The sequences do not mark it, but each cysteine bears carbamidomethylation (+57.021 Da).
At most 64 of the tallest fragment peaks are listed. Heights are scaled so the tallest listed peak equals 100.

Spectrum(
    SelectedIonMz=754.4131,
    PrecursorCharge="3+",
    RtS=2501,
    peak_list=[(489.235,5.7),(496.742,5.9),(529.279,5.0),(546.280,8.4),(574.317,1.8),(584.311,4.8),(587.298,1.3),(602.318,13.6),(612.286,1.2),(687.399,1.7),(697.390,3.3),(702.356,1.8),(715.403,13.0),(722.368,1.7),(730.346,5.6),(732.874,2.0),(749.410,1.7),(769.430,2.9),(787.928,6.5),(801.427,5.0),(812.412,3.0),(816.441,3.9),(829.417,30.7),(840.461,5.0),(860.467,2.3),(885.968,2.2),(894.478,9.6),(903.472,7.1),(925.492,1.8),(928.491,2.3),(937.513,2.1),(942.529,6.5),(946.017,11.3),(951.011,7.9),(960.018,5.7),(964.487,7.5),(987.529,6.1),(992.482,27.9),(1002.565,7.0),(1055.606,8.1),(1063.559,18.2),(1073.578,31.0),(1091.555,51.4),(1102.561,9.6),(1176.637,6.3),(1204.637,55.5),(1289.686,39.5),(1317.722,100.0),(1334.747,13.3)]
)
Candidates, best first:
- ISRGDGGSVYVLIKEGSSLLNP [0.99]
PTMs: none
Chemical formula: C99H165N27O33
Calculated mass: 2260.2063 Da
Error: +4.9 ppm
Residues the ladder does not order: I1-D5, G6-S8, K14-E15, L20-N21
Assignments: 496.742 b10++, 529.279 b5+, 546.280 b11++, 702.356 a8+, 730.346 b8+, 787.928 b15++, 801.427 a9+, 816.441 b16++, 829.417 b9+, 894.478 b18-H2O++, 903.472 b18++, 951.011 b19-H2O++, 960.018 b19++, 964.487 a10+, 992.482 b10+, 1063.559 a11+, 1073.578 b21++, 1091.555 b11+, 1176.637 a12+, 1204.637 b12+, 1317.722 b13+

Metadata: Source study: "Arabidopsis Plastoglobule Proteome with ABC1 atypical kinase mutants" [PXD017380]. The sample was prepared from Arabidopsis thaliana. Sample details: strain: Col-0; time: 2.5 weeks growth; medium: soil, 16 hour photoperiod. Proteins were subjected to digestion with trypsin. Acquisition was done on Q Exactive.